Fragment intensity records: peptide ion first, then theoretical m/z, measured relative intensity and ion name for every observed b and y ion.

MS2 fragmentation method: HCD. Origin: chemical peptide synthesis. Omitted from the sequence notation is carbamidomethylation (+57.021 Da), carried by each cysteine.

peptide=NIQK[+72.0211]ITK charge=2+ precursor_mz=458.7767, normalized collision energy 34
147.113 37 y1
228.134 29 b2
248.160 76 y2
345.213 2 y5^2
356.193 6 b3
361.245 35 y3
401.755 4 y6^2
556.309 7 b4
561.361 77 y4
689.419 100 y5
802.503 8 y6

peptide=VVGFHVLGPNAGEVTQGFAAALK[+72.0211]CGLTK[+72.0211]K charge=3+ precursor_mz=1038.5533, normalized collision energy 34
147.113 22 y1
199.144 12 b2
256.166 10 b3
347.229 43 y2
448.277 68 y3
510.785 7 b10^2
540.293 37 b5
546.303 14 b11^2
561.361 17 y4
574.814 11 b12^2
618.382 47 y5
639.361 48 b6
688.870 7 b14^2
739.394 12 b15^2
752.445 66 b7
809.467 37 b8
831.934 40 b17^2
976.505 5 b20^2
1020.562 22 b10
1047.549 13 y19^2
1068.565 10 b22^2
1091.600 100 b11
1148.621 20 b12
1277.664 71 b13
1376.732 38 b14
1477.780 9 b15
1508.814 22 y13

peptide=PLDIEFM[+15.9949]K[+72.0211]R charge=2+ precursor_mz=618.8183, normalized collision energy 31
175.119 100 y1
211.144 50 b2
326.171 85 b3
335.173 9 y4^2
399.694 3 y5^2
439.255 16 b4
456.236 3 y6^2
513.750 6 y7^2
522.270 15 y3
568.298 10 b5
570.292 8 y8^2
669.339 25 y4
715.366 1 b6
798.381 33 y5
911.466 16 y6
1026.492 68 y7
1062.518 1 b8
1139.577 23 y8

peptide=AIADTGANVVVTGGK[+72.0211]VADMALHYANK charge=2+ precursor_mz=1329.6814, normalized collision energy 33
147.113 13 y1
185.128 25 b2
371.193 17 b4
495.256 42 y4
632.315 51 y5
714.342 27 b8
745.399 36 y6
813.410 81 b9
816.436 30 y7
947.477 40 y8
1133.541 28 y10
1546.768 51 y14
1647.816 100 y15
1746.884 80 y16
1845.953 25 y17

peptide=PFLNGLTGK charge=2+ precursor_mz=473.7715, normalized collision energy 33
147.113 25 y1
204.134 36 y2
245.128 73 b2
305.182 69 y3
358.213 9 b3
418.266 9 y4
472.255 4 b4
475.287 32 y5
529.277 6 b5
589.330 54 y6
642.361 3 b6
702.414 100 y7
849.483 83 y8

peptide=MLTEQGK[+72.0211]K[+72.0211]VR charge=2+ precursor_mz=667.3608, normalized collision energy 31
175.119 45 y1
245.132 65 b2
274.187 24 y2
346.180 22 b3
366.224 2 y5^2
430.253 11 y6^2
474.303 33 y3
494.775 4 y7^2
545.299 9 y8^2
601.841 6 y9^2
603.281 5 b5
660.302 1 b6
674.420 12 y4
731.441 100 y5
859.500 88 y6
860.418 1 b7
988.542 57 y7
1089.590 99 y8
1202.674 9 y9

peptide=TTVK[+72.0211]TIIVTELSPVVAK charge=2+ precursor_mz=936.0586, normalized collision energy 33
147.113 21 y1
203.103 18 b2
218.150 21 y2
302.171 23 b3
317.218 21 y3
502.287 20 b4
513.340 85 y5
600.372 40 y6
603.335 16 b5
679.893 34 b12^2
713.456 20 y7
716.419 11 b6
829.503 7 b7
842.498 16 y8
943.546 71 y9
1042.614 78 y10
1155.698 100 y11
1268.782 41 y12
1369.830 58 y13
1569.946 10 y14

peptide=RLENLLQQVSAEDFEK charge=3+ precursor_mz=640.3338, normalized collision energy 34
147.113 8 y1
257.143 2 b4^2
270.192 2 b2
276.155 8 y2
313.685 5 b5^2
370.227 6 b6^2
399.235 5 b3
423.224 15 y3
434.256 1 b7^2
498.285 7 b8^2
513.278 45 b4
538.251 13 y4
547.819 3 b9^2
626.362 100 b5
667.293 13 y5
738.330 13 y6
739.446 63 b6
825.362 76 y7
867.505 35 b7
924.431 27 y8
995.563 27 b8
1052.490 11 y9
1180.548 5 y10

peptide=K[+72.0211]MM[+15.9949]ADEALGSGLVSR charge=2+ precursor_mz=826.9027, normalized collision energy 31
175.119 80 y1
262.151 34 y2
332.164 46 b2
361.219 20 y3
433.175 4 b7^2
479.199 35 b3
518.228 6 b9^2
531.325 15 y5
550.236 13 b4
561.744 3 b10^2
590.255 2 b11^2
618.357 10 y6
661.324 12 y13^2
665.263 7 b5
675.378 100 y7
696.331 18 b13^2
726.845 19 y14^2
788.462 42 y8
859.500 40 y9
865.343 16 b7
988.542 30 y10
1035.448 7 b9
1103.569 15 y11
1174.606 56 y12
1292.586 7 b12
1321.642 51 y13
1452.682 16 y14

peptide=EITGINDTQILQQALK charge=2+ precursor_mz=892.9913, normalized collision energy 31
147.113 69 y1
243.134 55 b2
260.197 22 y2
331.234 21 y3
401.203 54 b4
459.293 24 y4
587.351 46 y5
628.330 100 b6
700.435 49 y6
721.404 2 y13^2
743.357 17 b7
771.928 10 y14^2
813.519 33 y7
828.470 8 y15^2
844.405 11 b8
941.578 7 y8
972.463 4 b9
1042.625 15 y9
1085.547 10 b10
1157.652 30 y10
1271.695 42 y11
1384.779 3 y12
1441.801 16 y13
1542.849 9 y14

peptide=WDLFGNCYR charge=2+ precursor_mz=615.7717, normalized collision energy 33
175.119 27 y1
302.114 69 b2
338.182 7 y2
415.198 8 b3
498.213 7 y3
612.256 10 y4
669.277 100 y5
816.346 97 y6
929.430 70 y7
1044.457 51 y8

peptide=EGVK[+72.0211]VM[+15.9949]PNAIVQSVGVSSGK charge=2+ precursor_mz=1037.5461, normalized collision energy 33
147.113 19 y1
204.134 7 y2
291.166 12 y3
378.198 21 y4
477.267 11 y5
486.256 21 b4
534.288 31 y6
623.344 10 y13^2
633.357 11 y7
720.389 40 y8
848.447 15 y9
947.516 31 y10
1060.600 18 y11
1342.733 100 y14
1489.768 38 y15

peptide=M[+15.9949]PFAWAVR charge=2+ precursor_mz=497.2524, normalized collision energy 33
175.119 49 y1
245.095 13 b2
266.156 2 y4^2
274.187 11 y2
345.224 35 y3
392.164 10 b3
423.735 14 y7^2
463.201 3 b4
531.304 70 y4
602.341 100 y5
749.409 67 y6
846.462 57 y7

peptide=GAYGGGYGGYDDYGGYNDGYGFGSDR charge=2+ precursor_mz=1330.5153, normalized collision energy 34
175.119 57 y1
377.178 13 y3
434.199 42 y4
581.268 12 y5
638.289 38 y6
801.353 13 y7
858.374 100 y8
973.401 20 y9
1087.444 26 y10
1307.529 15 y12
1364.550 44 y13
1527.614 25 y14
1642.641 20 y15
1757.667 14 y16